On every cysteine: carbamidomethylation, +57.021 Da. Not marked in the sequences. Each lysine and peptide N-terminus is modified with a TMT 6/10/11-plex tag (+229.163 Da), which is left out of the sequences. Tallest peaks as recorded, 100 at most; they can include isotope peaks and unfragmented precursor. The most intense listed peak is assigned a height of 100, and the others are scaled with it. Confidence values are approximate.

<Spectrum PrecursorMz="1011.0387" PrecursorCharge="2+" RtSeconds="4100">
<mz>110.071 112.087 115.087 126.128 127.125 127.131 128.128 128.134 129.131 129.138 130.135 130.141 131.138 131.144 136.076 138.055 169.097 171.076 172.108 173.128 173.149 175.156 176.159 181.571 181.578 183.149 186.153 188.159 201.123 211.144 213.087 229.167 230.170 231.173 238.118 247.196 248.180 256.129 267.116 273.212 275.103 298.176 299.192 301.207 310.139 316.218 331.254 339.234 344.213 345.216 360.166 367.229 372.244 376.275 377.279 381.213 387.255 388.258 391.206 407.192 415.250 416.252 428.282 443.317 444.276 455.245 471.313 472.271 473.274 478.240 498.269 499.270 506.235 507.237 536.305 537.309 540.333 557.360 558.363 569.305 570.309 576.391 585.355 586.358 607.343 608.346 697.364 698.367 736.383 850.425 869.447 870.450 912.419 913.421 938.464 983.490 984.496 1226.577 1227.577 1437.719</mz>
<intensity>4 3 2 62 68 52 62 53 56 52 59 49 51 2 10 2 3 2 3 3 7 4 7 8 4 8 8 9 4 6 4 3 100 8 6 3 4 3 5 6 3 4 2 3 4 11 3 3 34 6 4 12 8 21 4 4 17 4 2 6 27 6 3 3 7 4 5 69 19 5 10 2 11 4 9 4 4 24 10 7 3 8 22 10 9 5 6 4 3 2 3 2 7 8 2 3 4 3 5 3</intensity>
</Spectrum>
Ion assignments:
y1 +K 376.275
y2 +C 536.305
y3 +A 607.343
y4 +E 736.383
y5 +N 850.425
y9 1226.577
b1 +N 344.213
b2 +A 415.250
b3 +G 472.271
b4 +L 585.355
b3-17 455.245
a1 316.218
a2 387.255
a3 444.276
a4 557.360
int. PLS 298.176
intact tag 230.170
reporter 126.128
reporter 127.125
reporter 127.131
reporter 128.128
reporter 128.134
reporter 129.131
reporter 129.138
reporter 130.135
reporter 130.141
reporter 131.138
reporter 131.144
intact tag 13C 231.173
b1 13C 345.216
y1 13C 377.279
a2 13C 388.258
b2 13C 416.252
b3 13C 473.274
y2 13C 537.309
a4 13C 558.363
b4 13C 586.358
y3 13C 608.346
Sequence: NAGLPLSTTSNEACK - near certain
Molecular formula: C79[13C]8H147N21[15N]2O29S; Theoretical neutral mass: 2020.0665 Da; Share of listed intensity explained: 77%; Bond coverage: 10 of 14; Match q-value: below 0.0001; Species: Mus musculus

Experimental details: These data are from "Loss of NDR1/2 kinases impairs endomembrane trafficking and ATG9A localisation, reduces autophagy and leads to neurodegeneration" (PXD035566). The specimen is from Mus musculus. Recorded for this sample: strain: C57BL/6J background; material: hippocampus; time: postnatal day 20; extract: total proteome (phospho-enrichment flow-through), high-pH reversed-phase fraction; tmt mix: 5 control and 5 Ndr1/2 double knockout hippocampi; fraction: high-pH fraction 4. Proteins were cut into peptides with trypsin. Instrument: Orbitrap Eclipse, HCD.